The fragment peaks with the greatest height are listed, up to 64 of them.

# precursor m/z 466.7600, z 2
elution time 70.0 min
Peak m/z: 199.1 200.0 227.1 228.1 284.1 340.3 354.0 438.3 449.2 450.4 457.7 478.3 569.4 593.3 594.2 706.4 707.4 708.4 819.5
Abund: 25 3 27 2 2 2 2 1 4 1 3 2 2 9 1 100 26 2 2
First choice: LIIDAMEK (99%)
Modified residues: none; Elemental formula: C41H73N9O13S; Precursor error: +0.6 ppm; Explained intensity: 91%; Protein: Isocitrate dehydrogenase [NADP] (HNR31_000536, A0A7V9Z4B3); Protein's organism: Thermaerobacillus caldiproteolyticus; Observed mass: 931.505 Da
Fragment assignments:
- a2, 199.1
- b2, 227.1
- b3, 340.3
- parent-H2O 2+, 457.7
- y5, 593.3
- y5 isotope, 594.2
- y6, 706.4
- y6 isotope, 707.4
- y7, 819.5

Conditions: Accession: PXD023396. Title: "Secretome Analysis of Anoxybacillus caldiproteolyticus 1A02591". The sample analysed here came from Thermaerobacillus caldiproteolyticus. Sample details: strain: 1A02591; material: culture supernatant (secretome); medium: casein medium (0.3% casein, 0.2% yeast extract, artificial seawater, pH 7.5); time: 12 h growth at 55°C; extract: TCA/acetone precipitated proteins, trypsin digest; genome: JAEILW000000000. Digestion: trypsin. The instrument in this experiment was LTQ Orbitrap Elite; ions were fragmented by CID. Expect fragment mass errors of up to 0.5 m/z.